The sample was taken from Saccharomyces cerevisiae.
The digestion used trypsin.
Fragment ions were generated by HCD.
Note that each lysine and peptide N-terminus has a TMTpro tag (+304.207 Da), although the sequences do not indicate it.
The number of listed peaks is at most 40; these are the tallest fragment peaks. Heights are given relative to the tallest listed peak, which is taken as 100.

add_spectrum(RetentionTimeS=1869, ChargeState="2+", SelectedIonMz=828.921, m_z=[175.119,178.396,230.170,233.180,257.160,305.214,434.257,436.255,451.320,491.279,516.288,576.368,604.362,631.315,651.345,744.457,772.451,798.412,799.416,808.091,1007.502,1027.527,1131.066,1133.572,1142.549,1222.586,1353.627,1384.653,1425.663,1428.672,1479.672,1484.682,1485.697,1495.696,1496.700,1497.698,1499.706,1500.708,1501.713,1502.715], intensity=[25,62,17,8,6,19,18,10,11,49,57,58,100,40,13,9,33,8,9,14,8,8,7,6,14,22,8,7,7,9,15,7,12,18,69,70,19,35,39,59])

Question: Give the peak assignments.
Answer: 175.119: y1, 257.160: y2-NH3, 305.214: whole tag, 436.255: b1, 516.288: y4, 631.315: y5, 651.345: b3, 798.412: b4

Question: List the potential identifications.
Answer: MTNFLDDNQVR
Certainty: 0.99
Close rivals: none close